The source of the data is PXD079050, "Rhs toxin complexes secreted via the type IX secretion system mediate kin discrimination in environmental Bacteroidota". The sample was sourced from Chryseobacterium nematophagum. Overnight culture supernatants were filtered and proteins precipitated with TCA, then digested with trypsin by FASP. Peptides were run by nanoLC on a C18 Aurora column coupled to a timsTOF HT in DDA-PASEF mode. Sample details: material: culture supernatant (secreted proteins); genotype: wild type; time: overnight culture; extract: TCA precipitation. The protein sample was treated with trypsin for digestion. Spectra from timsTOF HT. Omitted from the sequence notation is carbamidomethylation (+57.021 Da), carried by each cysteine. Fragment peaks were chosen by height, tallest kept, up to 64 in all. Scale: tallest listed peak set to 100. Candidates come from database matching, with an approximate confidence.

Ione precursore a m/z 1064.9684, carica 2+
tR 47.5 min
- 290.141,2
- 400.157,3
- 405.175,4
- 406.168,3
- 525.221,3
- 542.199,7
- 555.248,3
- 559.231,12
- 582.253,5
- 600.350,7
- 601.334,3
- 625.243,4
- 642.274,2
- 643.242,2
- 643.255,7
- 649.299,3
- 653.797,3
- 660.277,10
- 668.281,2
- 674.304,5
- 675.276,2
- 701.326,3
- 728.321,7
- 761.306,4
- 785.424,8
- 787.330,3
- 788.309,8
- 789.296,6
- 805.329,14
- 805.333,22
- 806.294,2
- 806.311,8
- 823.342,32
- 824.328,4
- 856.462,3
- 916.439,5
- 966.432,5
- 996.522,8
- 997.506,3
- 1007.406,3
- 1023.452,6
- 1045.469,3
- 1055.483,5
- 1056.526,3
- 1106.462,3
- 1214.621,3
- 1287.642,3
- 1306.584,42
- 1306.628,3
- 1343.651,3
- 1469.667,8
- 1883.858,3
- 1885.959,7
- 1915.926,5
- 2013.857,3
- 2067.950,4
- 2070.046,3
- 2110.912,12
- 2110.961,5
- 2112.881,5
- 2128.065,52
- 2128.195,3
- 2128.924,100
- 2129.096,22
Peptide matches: {"GGMQNATYPWGGPYLMDDR": "99%"}
PTMs: none | Theoretical neutral mass: 2127.9142 Da | Matched intensity: 50% | Cleavages seen: 9 of 18
Fragment matches:
ion	m/z
prec	2128.924
y11	1306.584
b8	823.342
b8-H2O	805.329
b6	559.231
b7	660.277
y12	1469.667
b8-NH3	806.311
b7-NH3	643.255
b6-NH3	542.199
y9	1023.452
y8	966.432
y3	405.175
b10	1106.462
y5	649.299
y11++	653.797
y16	1883.858
y2	290.141
b7-H2O	642.274